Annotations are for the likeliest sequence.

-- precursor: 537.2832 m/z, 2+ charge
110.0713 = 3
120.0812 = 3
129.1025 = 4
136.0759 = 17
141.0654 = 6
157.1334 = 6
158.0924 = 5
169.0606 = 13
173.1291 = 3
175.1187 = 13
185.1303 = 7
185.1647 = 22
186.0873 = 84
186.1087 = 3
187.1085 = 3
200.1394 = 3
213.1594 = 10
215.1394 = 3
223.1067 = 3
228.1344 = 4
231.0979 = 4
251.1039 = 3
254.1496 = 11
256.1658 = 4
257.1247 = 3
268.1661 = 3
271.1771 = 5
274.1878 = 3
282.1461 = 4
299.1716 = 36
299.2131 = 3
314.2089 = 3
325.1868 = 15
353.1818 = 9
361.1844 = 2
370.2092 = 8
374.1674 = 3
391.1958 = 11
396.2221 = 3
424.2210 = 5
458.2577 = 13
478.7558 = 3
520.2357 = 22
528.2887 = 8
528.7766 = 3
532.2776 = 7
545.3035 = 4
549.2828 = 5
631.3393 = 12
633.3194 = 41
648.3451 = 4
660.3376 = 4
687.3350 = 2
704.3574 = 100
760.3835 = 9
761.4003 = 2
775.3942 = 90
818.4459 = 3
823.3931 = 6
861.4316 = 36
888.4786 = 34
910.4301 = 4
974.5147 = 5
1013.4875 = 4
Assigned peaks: 704.3574 y6 | 775.3942 y7 | 186.0873 b2 | 633.3194 y5 | 299.1716 b3 | 888.4786 y8 | 520.2357 y4 | 169.0606 b2-NH3 | 175.1187 y1 | 391.1958 y3 | 353.1818 b4-NH3 | 370.2092 b4 | 185.1303 int(LA) | 157.1334 int(LA-CO) | 158.0924 a2 | 424.2210 b5-NH3 | 271.1771 a3 | 228.1344 int(NL) | 282.1461 b3-NH3 | 256.1658 int(LAA) | 200.1394 int(NL-CO) | 374.1674 y3-NH3 | 687.3350 y6-NH3
Match: ANLAALESER
Confidence: very high
Also possible: none
Mass error: +0.5 ppm | Share of listed intensity explained: 66% | Backbone bonds with an ion: 7 of 9 | Precursor neutral mass: 1072.552 Da

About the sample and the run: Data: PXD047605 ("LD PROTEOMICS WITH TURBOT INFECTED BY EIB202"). organism=Scophthalmus maximus. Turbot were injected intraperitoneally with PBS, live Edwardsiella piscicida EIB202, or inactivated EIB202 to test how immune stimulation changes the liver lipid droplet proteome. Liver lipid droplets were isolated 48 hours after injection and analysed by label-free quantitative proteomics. Experimental condition: material: liver lipid droplets; time: 48 hours post-injection; treatment: PBS injection (control). Digestion protease: trypsin. Which instrument and fragmentation? Q Exactive HF and HCD.